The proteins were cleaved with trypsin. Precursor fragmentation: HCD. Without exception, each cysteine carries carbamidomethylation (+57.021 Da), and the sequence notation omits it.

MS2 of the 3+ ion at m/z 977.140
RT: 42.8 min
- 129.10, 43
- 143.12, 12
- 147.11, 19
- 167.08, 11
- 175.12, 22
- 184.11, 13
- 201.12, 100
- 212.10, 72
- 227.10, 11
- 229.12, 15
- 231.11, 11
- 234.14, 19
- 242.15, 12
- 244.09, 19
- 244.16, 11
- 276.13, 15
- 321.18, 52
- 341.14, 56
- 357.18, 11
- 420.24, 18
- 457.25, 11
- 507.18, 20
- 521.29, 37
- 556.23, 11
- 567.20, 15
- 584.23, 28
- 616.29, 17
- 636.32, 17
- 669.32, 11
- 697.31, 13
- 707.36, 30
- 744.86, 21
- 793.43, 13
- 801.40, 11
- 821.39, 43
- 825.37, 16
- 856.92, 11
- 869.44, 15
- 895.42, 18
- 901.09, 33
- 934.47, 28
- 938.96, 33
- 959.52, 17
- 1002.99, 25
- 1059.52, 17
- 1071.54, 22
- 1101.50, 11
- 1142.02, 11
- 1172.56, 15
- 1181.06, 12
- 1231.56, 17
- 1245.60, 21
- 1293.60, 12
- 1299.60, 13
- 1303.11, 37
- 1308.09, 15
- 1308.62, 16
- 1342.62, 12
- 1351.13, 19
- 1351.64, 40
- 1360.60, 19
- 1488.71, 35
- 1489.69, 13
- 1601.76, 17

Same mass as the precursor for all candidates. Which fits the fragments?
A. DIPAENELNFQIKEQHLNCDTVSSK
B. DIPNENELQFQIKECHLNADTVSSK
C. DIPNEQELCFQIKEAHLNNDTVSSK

B.

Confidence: 0.99
Explained peaks: [(129.10, "y1-H2O"), (147.11, "y1"), (184.11, "internal PN-CO"), (201.12, "a2"), (212.10, "internal PN"), (229.12, "b2"), (234.14, "y2"), (242.15, "internal LQ"), (244.09, "internal NE"), (276.13, "internal QF"), (321.18, "y3"), (341.14, "internal PNE"), (357.18, "internal NEL"), (420.24, "y4"), (521.29, "y5"), (584.23, "internal PNENE"), (616.29, "y11^2+"), (636.32, "y6"), (697.31, "internal PNENEL"), (707.36, "y7"), (744.86, "y13^2+"), (801.40, "y14^2+"), (821.39, "y8"), (856.92, "y15-NH3^2+"), (901.09, "y23^3+"), (934.47, "y9"), (938.96, "y16^2+"), (1002.99, "y17^2+"), (1059.52, "y18^2+"), (1071.54, "y10"), (1172.56, "y20-NH3^2+"), (1181.06, "y20^2+"), (1231.56, "y11"), (1245.60, "y21^2+"), (1293.60, "y22-H2O^2+"), (1351.13, "y23^2+"), (1351.64, "y23^2+ 13C"), (1360.60, "y12"), (1488.71, "y13")]